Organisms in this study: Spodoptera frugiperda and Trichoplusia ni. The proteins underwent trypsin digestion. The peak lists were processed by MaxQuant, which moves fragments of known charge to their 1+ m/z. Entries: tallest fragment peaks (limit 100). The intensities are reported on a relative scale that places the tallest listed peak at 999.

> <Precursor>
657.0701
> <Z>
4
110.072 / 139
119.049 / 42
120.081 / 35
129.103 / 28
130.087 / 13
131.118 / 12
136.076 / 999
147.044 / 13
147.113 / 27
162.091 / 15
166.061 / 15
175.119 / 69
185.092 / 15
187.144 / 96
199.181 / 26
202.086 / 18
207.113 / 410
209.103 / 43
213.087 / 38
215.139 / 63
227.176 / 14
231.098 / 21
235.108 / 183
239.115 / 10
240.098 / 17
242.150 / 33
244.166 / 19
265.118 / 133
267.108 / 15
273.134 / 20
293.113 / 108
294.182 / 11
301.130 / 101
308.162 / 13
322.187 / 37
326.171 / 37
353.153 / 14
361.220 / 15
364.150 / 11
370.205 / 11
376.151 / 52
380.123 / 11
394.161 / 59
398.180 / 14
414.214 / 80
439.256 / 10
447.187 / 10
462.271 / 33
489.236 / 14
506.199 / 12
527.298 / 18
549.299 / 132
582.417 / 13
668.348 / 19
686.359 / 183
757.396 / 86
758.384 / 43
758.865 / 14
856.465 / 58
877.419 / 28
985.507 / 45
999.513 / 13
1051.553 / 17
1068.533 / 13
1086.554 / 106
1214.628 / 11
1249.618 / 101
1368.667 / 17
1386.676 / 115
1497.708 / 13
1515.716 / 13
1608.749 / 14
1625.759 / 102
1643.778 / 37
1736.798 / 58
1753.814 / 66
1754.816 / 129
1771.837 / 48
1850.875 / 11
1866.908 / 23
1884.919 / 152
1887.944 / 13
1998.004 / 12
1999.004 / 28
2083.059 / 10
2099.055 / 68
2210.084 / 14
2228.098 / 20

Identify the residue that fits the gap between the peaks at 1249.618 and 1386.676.
Difference 137.058, in line with histidine (H) (residue mass 137.059).

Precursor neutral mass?
Evaluating 4 × (m/z − 1.00728) gives 2624.251 Da.

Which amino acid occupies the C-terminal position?
Arginine (R)

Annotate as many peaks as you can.
y1 +R = 175.119, y3 +SV = 361.220, y4 +T = 462.271, y5 +S = 549.299, y6 +H = 686.359, y7 +A = 757.396, y8 +V = 856.465, y9 +E = 985.507, y10 +T = 1086.554, y11 +Y = 1249.618, y12 +H = 1386.676, y13 +E = 1515.716, y14 +Q = 1643.778, y15 +Q = 1771.837, y16 +L = 1884.919, y17 +L = 1998.004, y17++ = 999.513, y18 +T = 2099.055, y19 +E = 2228.098, b2 +YA = 235.108, y6-H2O = 668.348, y12-H2O = 1368.667, y13-H2O = 1497.708, y14-H2O = 1625.759, y15-H2O = 1753.814, y15-NH3 = 1754.816, y15-H2O++ = 877.419, y16-H2O = 1866.908, y19-H2O = 2210.084, b15-H2O = 1850.875, a2 = 207.113, internal TL-CO = 187.144, internal LL-CO = 199.181, internal AH = 209.103, internal ET-H2O = 213.087, internal TL = 215.139, internal LL = 227.176, internal ET = 231.098, internal EH-CO = 239.115, internal LQ = 242.150, internal YT = 265.118, internal EH = 267.108, internal HY-CO = 273.134, internal YE = 293.113, internal HY = 301.130, internal AYE = 364.150, internal YET-H2O = 376.151, internal YET = 394.161, H immonium = 110.072, Y immonium = 136.076, y17 13C = 1999.004

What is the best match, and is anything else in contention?
YAYETLLQQEHYTEVAHSTSVR (almost certain, 99%)

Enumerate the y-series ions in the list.
y1, y3, y4, y5, y6, y7, y8, y9, y10, y11, y12, y13, y14, y15, y16, y17, y18 and y19.